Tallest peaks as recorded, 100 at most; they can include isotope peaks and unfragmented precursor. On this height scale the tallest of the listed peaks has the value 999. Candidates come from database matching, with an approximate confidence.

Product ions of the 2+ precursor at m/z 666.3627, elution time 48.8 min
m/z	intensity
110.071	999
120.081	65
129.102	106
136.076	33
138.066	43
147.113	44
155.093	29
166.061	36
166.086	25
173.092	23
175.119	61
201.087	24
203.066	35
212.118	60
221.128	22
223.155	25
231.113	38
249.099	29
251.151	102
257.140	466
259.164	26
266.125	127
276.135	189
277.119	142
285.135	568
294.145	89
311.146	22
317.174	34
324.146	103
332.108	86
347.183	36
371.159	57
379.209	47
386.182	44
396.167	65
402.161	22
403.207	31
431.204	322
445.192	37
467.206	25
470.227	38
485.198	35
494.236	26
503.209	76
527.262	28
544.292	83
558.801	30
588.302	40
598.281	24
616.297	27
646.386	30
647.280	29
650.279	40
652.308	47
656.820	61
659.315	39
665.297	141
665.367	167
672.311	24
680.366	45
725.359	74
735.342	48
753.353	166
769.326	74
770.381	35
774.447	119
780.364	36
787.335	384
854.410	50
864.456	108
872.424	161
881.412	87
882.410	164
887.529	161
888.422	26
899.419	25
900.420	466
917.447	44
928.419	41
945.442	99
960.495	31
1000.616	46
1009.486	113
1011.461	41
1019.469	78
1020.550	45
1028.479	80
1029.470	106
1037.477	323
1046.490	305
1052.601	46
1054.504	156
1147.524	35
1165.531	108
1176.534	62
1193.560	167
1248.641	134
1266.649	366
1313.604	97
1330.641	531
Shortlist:
1) SDEIIQETIKR - 90%
Mods: none | Elemental formula: C56H98N16O21 | Bonds covered: 6 of 10
Annotation: 175.119 is y1, 203.066 is b2, 332.108 is b3, 379.209 is y6-NH3^2+, 445.192 is b4, 646.386 is y5, 774.447 is y6, 887.529 is y7, 1000.616 is y8

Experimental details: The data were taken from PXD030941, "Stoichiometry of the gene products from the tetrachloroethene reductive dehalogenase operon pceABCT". Cleavage enzyme: trypsin. Spectra from Orbitrap Exploris 480.